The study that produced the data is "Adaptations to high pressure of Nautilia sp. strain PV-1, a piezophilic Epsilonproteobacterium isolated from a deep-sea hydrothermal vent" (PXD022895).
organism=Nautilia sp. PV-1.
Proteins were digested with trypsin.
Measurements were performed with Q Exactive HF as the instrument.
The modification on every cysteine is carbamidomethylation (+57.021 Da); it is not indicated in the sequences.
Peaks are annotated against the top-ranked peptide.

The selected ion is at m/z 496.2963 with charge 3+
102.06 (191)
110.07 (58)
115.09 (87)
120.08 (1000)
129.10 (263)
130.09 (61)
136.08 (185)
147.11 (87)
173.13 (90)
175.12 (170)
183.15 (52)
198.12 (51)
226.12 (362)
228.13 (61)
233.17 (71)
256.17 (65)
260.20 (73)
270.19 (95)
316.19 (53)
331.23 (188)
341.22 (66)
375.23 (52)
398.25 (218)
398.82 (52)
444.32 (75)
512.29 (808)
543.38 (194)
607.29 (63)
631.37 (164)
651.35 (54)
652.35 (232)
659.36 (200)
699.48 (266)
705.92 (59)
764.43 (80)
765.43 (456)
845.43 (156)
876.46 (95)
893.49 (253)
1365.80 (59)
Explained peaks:
mz,ion
147.11,y1 +K
260.20,y2 +I
331.23,y3 +A
444.32,y4 +I
543.38,y5 +V
699.48,y7 +GV
270.19,b2 +RI
398.25,b3 +Q
512.29,b4 +N
659.36,b5 +F
845.43,b7 +EG
129.10,y1-H2O
130.09,y1-NH3
631.37,a5
256.17,int(GVV)
102.06,imm(E)
120.08,imm(F)
Suggested sequence: RIQNFEGVVIAIK
Conf.: almost certain
Backbone bonds with an ion: 11 of 12
Precursor neutral mass: 1485.867 Da